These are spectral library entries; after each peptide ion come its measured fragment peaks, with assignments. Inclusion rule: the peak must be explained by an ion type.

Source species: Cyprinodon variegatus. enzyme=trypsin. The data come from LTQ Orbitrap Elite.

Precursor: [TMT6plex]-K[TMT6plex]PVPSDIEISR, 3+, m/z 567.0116
175.119 160 y1
230.170 999 cleaved tag
245.124 57 y2-NH3
262.151 62 y2
300.119 167 internal PSD
342.744 73 b2++
375.235 101 y3
413.203 57 internal PSDI
504.278 45 y4
542.245 112 internal PSDIE
559.433 591 a1
587.427 342 b1
617.362 291 y5
732.389 46 y6
755.552 651 a3
783.547 203 b3
819.421 148 y7
916.473 424 y8
1015.537 43 y9
1082.661 786 b6
1112.592 474 y10
1195.749 61 b7
1324.784 128 b8
1699.013 289 p
Est. probability: 0.99

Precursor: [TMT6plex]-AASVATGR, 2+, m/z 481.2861
112.087 91 imm R-NH3
158.092 212 y1-NH3
175.119 360 y1
215.114 209 y2-NH3
230.170 433 cleaved tag
232.141 80 y2
240.134 62 internal ASV-H2O
258.144 46 internal ASV
273.213 127 a1
301.208 147 b1
316.162 135 y3-NH3
329.182 34 internal ASVA
333.188 57 y3
344.249 48 a2
372.245 168 b2
387.200 77 y4-NH3
431.281 47 a3
441.266 75 b3-H2O
459.276 591 b3
503.293 57 y5
530.351 155 a4
540.335 49 b4-H2O
558.344 434 b4
590.326 147 y6
601.385 50 a5
629.382 265 b5
661.363 210 y7
730.428 39 b6
961.562 999 p
Est. probability: 0.99

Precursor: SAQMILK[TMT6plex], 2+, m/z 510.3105
101.069 508 imm Q
159.076 343 b2
230.170 850 cleaved tag
259.140 68 a3
270.109 26 b3-NH3
287.135 437 b3
376.276 851 y1
418.176 43 b4
489.360 999 y2
602.444 438 y3
733.484 227 y4
844.515 29 y5-NH3
Est. probability: 0.98

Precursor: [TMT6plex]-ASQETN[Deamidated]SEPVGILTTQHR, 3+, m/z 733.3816
102.055 234 imm E
110.071 64 imm H
169.134 400 internal PV-CO
175.119 235 y1
197.128 120 internal PV
199.072 70 internal TN[Deamidated]-H2O
217.082 99 internal TN[Deamidated]
230.171 215 cleaved tag
254.150 258 internal PVG
273.213 77 a1
295.152 178 y2-NH3
301.208 147 b1
312.179 101 y2
360.245 46 a2
367.234 89 internal PVGI
388.240 196 b2
423.210 54 y3-NH3
440.237 59 y3
488.303 69 a3
516.298 532 b3
524.258 56 y4-NH3
541.284 96 y4
617.346 139 a4
625.305 80 y5-NH3
642.331 470 y5
645.342 601 b4
728.379 41 b5-H2O
746.390 325 b5
755.416 507 y6
861.414 768 b6
868.497 135 y7
908.496 100 y8-NH3
920.451 70 a7
925.523 999 y8
930.434 168 b7-H2O
948.447 337 b7
1024.590 325 y9
1049.495 325 a8
1059.475 68 b8-H2O
1077.489 534 b8
1121.643 579 y10
Est. probability: 0.99